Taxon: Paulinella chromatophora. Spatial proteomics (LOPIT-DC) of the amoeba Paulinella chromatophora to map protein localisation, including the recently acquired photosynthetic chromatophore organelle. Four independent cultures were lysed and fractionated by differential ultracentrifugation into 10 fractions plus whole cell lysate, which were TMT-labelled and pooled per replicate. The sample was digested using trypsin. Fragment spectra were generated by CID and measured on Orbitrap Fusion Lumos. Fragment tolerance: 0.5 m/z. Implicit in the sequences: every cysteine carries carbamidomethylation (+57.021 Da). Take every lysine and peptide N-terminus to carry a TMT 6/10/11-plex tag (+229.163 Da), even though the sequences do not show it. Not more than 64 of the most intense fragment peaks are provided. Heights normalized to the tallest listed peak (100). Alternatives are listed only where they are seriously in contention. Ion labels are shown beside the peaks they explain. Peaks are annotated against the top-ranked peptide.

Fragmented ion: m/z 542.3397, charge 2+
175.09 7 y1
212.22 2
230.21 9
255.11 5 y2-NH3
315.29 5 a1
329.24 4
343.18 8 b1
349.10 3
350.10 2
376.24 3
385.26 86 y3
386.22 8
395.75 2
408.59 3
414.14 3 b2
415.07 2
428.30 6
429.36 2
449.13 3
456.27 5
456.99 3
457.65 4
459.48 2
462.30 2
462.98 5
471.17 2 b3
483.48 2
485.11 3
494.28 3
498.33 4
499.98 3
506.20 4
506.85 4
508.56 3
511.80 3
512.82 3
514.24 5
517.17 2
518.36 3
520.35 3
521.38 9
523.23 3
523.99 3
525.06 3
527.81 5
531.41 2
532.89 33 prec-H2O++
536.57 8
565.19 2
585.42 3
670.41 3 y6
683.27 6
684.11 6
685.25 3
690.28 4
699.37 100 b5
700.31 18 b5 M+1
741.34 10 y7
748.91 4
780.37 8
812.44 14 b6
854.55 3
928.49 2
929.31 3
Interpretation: IAGIDIPR
Posterior probability: 98%
Alternative assignments: n/a
Mods: only the fixed ones
Chemical formula: C46[13C]4H87N12[15N]O13
Calculated mass: 1082.6651 Da
Mass error: -0.2 ppm
Explained intensity: 60%
Bond coverage: 6 of 7
Residues whose order the peaks leave open: I4-D5